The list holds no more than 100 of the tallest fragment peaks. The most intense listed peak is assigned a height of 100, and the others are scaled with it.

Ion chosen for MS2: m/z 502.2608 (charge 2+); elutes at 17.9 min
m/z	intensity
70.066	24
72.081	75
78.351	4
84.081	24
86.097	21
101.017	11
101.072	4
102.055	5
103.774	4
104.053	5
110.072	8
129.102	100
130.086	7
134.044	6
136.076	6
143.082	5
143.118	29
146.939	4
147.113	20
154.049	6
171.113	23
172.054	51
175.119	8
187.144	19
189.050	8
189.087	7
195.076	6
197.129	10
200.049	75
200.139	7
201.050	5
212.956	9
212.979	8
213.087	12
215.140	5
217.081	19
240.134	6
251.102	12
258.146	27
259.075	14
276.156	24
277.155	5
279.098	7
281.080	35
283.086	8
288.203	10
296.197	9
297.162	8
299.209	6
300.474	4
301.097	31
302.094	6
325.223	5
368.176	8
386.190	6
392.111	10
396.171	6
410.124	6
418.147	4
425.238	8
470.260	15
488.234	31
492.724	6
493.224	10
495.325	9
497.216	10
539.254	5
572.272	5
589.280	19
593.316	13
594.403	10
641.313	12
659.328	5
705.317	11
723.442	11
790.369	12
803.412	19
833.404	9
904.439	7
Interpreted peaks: y1+ +D 134.044, y2+ +M(+15.99) 281.080, y3+ +E 410.124, y6+ +PVV 705.317, y7+ +K 833.404, y8+ +A 904.439, b2+ +VA 171.113, b3+ +K 299.209, b5+ +PV 495.325, b6+ +V 594.403, b7+ +E 723.442, y2-CH4SO+ 217.081, y3-H2O+ 392.111, y6-CH4SO+ 641.313, a2+ 143.118, precursor-CH4SO++ 470.260, int PVV 296.197, int KPV 325.223, int PVVE 425.238, int PVVEM(+15.99) 572.272, imm P 70.066, imm V 72.081, imm K-NH3 84.081, imm E 102.055, imm M 104.053
Putative peptide: VAKPVVEM(+15.99)D (confidence 99%)
Modified residues: oxidation on M8
Molecular formula: C43H74N10O15S
Error: +1.5 ppm
Matched intensity: 34%
Backbone bonds with an ion: 7 of 8
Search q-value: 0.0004
Protein match: Isocitrate dehydrogenase [NADP], mitochondrial (IDH2, Q04467)
Precursor neutral mass: 1002.507 Da
Order taken from the database: P4-V5

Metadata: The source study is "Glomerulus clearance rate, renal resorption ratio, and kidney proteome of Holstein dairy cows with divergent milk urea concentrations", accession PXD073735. In terms of species, the sample is from Bos taurus. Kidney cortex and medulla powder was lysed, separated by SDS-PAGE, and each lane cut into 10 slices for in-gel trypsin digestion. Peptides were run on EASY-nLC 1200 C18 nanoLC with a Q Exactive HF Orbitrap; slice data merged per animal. Recorded for this sample: strain: German Holstein; material: kidney cortex and medulla; medium: total mixed ration, 15% crude protein. Proteins were digested with trypsin. Spectra were acquired on Q Exactive HF.